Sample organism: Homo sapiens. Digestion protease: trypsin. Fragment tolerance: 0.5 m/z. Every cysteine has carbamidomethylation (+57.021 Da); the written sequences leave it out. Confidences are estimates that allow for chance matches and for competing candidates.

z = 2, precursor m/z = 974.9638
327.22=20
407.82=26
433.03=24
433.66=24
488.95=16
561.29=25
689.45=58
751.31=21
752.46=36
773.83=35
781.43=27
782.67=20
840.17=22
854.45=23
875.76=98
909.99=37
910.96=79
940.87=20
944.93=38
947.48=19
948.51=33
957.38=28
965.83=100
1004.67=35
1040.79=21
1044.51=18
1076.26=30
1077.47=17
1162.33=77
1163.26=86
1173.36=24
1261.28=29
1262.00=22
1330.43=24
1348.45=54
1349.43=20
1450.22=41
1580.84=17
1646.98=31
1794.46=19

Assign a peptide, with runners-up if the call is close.
GAAGENTSVSAGEEKKEER (prob. 0.99)

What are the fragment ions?
ion	m/z
y3	433.03
y4	561.29
y5	689.45
y16++	875.76
y17++	910.96
y7	947.48
precursor-H2O++	965.83
y8	1004.67
y10	1162.33
y11	1261.28
y12-H2O	1330.43
y12	1348.45
y12 isotope	1349.43